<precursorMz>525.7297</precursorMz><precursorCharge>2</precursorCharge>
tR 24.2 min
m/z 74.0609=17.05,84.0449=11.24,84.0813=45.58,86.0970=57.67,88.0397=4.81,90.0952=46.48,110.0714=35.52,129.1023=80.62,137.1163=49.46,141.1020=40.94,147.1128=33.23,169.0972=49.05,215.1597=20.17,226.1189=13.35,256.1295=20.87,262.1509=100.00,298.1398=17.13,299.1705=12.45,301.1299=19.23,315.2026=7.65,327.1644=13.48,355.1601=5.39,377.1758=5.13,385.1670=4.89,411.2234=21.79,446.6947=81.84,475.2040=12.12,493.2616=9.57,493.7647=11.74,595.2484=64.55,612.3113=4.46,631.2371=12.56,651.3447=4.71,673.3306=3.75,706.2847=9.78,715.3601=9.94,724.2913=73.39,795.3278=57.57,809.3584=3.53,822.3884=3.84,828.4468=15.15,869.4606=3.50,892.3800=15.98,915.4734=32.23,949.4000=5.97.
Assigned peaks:
mz,ion
262.1509,y2 +SR
377.1758,y3 +D
595.2484,y5 +SM
724.2913,y6 +E
795.3278,y7 +A
892.3800,y8 +P
446.6947,y8^2
949.4000,y9 +G
475.2040,y9^2
256.1295,b3 +TGP
327.1644,b4 +A
706.2847,y6-H2O
74.0609,a1
299.1705,a4
141.1020,int PA-CO
169.0972,int PA
226.1189,int GPA
298.1398,int PAE
355.1601,int GPAE
631.2371,int PAESMD
84.0449,E-H2O immonium
88.0397,D immonium
Putative peptide: TGPAESMDSR
Match probability: 99%
PTMs: none | Molecular formula: C40H67N13O18S | Theoretical neutral mass: 1049.4448 Da | Matched intensity: 55% | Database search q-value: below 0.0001 | From protein: Signal-induced proliferation-associated 1-like protein 1 (Sipa1l1, Q8C0T5) | Organism: Mus musculus | Observed mass: 1049.445 Da | Stretches of unproven order: S6-M7, S9-R10

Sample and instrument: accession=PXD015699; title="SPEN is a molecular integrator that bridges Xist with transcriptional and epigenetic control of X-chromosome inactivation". The sample is from Mus musculus. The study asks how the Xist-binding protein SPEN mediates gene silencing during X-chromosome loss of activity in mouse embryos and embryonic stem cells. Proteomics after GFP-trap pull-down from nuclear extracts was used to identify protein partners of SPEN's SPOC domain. Experimental condition: material: nuclear extract; extract: GFP-trap immunoprecipitate. Enzymatic digestion was performed using trypsin. Precursors were fragmented using HCD; instrument: Q Exactive HF-X.